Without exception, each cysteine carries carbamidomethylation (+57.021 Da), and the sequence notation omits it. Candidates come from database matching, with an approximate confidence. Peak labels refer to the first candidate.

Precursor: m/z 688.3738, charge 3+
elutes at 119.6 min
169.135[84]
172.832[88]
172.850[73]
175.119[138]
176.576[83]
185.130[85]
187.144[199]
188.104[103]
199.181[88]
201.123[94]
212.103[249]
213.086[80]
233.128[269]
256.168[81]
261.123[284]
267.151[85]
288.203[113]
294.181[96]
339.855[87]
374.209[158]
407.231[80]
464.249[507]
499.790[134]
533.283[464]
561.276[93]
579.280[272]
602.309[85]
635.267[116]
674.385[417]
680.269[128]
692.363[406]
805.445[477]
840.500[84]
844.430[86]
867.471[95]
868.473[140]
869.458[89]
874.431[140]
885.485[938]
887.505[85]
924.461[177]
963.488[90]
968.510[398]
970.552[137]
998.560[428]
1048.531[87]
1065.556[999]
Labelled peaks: [(407.231, "y3"), (464.249, "y4"), (579.280, "y5"), (692.363, "y6"), (805.445, "y7"), (968.510, "y8"), (1065.556, "y9"), (533.283, "y9++"), (674.385, "b6"), (885.485, "b8"), (998.560, "b9"), (499.790, "b9++"), (561.276, "y5-H2O"), (1048.531, "y9-NH3"), (867.471, "b8-H2O"), (868.473, "b8-NH3"), (212.103, "int. PN"), (233.128, "int. PY-CO"), (261.123, "int. PY"), (374.209, "int. LPY")]
Candidate sequences:
1) KLGLDFPNLPYLIDGPYK | 99%
Calculated monoisotopic mass: 2062.1139 Da; Explained intensity: 71%; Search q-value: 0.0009; Specificity: one end was not made by the enzyme; Residues whose order the peaks leave open: K1-F6, P7-N8, P16-K18

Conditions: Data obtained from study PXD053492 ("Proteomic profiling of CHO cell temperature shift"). Species: Cricetulus griseus. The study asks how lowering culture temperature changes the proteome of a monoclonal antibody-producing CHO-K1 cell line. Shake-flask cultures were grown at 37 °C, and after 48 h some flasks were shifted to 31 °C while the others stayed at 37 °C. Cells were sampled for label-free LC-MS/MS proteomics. Conditions of this sample: strain: CHO-K1 (monoclonal antibody producing); material: cells; medium: SFM-II; treatment: 37 °C (no shift). Digestion protease: trypsin. Acquired on Orbitrap Eclipse with HCD.